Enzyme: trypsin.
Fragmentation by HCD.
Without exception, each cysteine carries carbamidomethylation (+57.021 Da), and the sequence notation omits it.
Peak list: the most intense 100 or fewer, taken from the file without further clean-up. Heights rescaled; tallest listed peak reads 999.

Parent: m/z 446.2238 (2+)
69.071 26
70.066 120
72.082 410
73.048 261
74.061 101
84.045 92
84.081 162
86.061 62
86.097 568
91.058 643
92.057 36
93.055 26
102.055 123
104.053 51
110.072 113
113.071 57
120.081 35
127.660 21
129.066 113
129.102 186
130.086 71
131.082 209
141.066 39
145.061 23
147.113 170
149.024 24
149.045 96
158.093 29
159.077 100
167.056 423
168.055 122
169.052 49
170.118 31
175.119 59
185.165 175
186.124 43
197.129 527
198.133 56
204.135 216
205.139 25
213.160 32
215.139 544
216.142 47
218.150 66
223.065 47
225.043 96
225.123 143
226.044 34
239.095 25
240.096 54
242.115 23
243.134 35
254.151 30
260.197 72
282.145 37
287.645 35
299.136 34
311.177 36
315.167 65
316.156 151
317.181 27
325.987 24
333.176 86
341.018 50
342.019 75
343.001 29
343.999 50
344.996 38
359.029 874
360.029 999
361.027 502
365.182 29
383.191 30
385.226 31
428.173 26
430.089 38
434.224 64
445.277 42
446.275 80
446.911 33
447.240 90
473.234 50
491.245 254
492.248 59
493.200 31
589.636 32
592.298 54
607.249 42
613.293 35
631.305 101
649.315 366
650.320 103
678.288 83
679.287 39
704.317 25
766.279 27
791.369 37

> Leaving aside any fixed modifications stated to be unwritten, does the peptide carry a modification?
No.

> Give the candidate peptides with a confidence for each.
EIGTGTEGK
How sure: confident, 99%

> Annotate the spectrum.
y(1) at 147.113; y(2) at 204.135; y(3) at 333.176; y(4) at 434.224; y(5) at 491.245; y(6) at 592.298; y(7) at 649.315; b(2) at 243.134; y(1)-H2O at 129.102; y(1)-NH3 at 130.086; y(2)-H2O at 186.124; y(3)-H2O at 315.167; y(5)-H2O at 473.234; y(6)-H2O^2+ at 287.645; y(7)-H2O at 631.305; b(2)-H2O at 225.123; b(3)-H2O at 282.145; b(4)-H2O at 383.191; a(1) at 102.055; a(2) at 215.139; T immonium at 74.061; E-H2O immonium at 84.045; K-NH3 immonium at 84.081; L/I immonium at 86.097; y(2) 13C at 205.139; a(2) 13C at 216.142; y(5) 13C at 492.248; y(7) 13C at 650.320